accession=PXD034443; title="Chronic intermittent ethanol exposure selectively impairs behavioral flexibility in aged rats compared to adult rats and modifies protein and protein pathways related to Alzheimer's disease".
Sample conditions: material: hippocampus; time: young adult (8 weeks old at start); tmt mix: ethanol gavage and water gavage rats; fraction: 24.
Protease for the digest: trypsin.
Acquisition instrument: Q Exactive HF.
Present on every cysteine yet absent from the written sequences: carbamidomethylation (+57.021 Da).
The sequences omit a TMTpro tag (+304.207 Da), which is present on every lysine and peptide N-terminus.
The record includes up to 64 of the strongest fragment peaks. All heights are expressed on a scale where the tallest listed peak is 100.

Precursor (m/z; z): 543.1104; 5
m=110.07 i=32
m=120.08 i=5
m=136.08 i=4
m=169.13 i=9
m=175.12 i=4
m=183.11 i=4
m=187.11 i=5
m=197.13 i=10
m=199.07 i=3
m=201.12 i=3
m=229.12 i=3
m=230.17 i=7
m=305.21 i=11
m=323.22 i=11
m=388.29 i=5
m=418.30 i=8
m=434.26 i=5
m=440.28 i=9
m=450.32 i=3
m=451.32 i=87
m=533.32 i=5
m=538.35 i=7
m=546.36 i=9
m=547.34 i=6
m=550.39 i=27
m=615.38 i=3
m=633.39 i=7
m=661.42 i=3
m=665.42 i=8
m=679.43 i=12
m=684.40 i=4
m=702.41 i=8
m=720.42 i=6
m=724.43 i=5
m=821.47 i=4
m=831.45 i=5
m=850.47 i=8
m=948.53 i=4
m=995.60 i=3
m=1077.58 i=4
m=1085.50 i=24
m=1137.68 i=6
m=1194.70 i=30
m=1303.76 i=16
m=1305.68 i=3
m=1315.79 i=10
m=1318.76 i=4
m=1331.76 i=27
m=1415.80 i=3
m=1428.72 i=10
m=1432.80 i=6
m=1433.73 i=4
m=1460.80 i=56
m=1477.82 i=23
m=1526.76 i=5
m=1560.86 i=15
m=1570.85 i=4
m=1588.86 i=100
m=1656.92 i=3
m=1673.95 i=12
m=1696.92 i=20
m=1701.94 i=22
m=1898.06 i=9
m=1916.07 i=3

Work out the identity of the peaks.
y1 +K (451.32) | y2 +V (550.39) | y3 +D (665.42) | b3 +KEE (995.60) | b5 +AA (1137.68) | b6 +G (1194.70) | b7 +H (1331.76) | b8 +E (1460.80) | b9 +Q (1588.86) | b10 +I (1701.94) | b12 +LT (1916.07) | b9-H2O (1570.85) | b12-H2O (1898.06) | a7 (1303.76) | a8 (1432.80) | a9 (1560.86) | a10 (1673.95) | H immonium (110.07) | intact tag (305.21)

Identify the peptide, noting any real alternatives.
KEEAAGHEQILTMDVK, probability 0.98